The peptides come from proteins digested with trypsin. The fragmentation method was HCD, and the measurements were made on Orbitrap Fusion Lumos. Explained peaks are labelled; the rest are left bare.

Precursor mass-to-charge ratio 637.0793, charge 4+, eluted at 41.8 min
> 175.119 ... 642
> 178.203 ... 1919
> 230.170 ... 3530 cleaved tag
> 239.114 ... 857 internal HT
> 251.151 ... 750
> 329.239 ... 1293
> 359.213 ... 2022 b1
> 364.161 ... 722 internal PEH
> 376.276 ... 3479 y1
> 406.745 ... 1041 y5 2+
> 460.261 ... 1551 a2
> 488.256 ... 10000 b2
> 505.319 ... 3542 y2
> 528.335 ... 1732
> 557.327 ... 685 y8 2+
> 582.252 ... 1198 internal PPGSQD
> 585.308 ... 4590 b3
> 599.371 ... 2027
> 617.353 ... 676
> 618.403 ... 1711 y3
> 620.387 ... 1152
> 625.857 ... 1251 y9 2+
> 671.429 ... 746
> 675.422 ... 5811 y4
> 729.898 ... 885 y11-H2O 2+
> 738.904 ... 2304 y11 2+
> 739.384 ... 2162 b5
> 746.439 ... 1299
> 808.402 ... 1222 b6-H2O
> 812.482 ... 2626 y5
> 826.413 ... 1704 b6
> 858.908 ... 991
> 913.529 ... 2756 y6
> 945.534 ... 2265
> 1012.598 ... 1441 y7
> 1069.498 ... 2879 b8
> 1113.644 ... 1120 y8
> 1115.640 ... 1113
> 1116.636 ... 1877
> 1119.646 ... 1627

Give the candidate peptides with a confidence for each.
[TMT6plex]-EEPPGSQDPEHTVTHGLEK[TMT6plex]
Assignment confidence: firm, 99%